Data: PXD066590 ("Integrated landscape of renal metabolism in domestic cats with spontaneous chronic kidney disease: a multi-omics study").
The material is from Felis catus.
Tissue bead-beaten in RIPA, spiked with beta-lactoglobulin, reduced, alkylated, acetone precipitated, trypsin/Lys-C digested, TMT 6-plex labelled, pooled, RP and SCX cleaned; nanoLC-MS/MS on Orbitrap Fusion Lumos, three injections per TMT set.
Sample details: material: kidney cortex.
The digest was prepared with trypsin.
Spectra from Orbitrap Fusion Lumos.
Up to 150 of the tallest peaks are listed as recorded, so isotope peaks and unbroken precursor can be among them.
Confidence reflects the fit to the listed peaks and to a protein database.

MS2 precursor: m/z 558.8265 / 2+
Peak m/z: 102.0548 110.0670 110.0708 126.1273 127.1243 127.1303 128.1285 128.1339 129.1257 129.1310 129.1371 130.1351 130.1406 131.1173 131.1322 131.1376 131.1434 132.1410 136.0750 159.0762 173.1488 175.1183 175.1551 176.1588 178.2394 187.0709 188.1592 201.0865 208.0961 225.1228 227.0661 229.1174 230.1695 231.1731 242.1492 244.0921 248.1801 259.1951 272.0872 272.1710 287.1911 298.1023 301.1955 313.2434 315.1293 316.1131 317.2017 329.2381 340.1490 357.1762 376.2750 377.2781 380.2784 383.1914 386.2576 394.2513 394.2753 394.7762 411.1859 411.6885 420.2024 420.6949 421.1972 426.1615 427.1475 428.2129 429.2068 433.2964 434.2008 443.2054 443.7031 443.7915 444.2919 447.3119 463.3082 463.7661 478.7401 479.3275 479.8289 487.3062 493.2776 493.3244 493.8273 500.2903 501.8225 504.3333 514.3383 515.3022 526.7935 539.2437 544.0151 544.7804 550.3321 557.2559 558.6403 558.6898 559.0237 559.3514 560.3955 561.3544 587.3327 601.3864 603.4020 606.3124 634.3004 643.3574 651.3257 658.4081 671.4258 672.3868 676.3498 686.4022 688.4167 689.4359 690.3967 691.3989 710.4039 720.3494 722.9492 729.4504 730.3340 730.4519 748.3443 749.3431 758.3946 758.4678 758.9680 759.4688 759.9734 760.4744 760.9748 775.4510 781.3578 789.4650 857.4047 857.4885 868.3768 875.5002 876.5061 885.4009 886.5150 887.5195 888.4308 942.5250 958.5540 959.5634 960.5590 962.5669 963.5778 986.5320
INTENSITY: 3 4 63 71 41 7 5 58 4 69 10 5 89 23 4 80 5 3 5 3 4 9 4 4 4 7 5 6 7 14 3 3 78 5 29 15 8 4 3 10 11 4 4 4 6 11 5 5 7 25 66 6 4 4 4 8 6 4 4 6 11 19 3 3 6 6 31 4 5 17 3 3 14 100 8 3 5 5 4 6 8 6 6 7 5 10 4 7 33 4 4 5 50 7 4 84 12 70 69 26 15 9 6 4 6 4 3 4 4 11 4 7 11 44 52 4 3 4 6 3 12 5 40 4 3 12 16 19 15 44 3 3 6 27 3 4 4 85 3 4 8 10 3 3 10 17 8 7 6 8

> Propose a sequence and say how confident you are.
  LQDAEIAK[+229.1629]: confident

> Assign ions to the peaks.
mz,ion
102.0548,E immonium
126.1273,reporter
127.1243,reporter
127.1303,reporter
128.1285,reporter
128.1339,reporter
129.1257,reporter
129.1310,reporter
129.1371,reporter
130.1351,reporter
130.1406,reporter
131.1322,reporter
131.1376,reporter
131.1434,reporter
132.1410,reporter 13C
225.1228,b2-17
230.1695,cleaved tag
231.1731,cleaved tag 13C
242.1492,b2
298.1023,int. DAE-18
315.1293,int. QDA
316.1131,int. DAE
340.1490,b3-17
357.1762,b3
376.2750,y1
377.2781,y1 13C
411.1859,b4-17
428.2129,b4
447.3119,y2
493.2776,y7-18^2+
539.2437,b5-18
671.4258,y4-18
689.4359,y4
760.4744,y5
857.4885,y6-18
875.5002,y6
876.5061,y6 13C
986.5320,y7-17

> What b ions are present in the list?
b2, b3 and b4.

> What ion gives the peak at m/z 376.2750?
The m/z 376.2750 peak is y1, meaning the last residue (K), charge 1+.

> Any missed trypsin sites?
None were missed.